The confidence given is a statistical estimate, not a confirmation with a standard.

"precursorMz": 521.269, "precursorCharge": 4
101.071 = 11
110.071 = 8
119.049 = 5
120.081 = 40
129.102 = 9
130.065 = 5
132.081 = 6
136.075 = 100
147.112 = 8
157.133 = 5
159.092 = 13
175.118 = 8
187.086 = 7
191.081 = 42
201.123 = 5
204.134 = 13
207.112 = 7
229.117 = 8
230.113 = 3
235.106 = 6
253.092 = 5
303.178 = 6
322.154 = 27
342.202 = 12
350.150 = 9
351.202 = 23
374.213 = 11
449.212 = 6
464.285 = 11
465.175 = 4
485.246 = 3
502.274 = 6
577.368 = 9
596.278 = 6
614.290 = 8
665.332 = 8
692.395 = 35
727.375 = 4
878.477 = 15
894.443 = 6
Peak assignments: nothing assigned
Sequences that fit: none found
Measured neutral mass: 2081.047 Da

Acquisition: organism=Prorocentrum donghaiense. The digest was prepared with trypsin. Peptides were fragmented with HCD and the spectra were recorded on Q Exactive HF.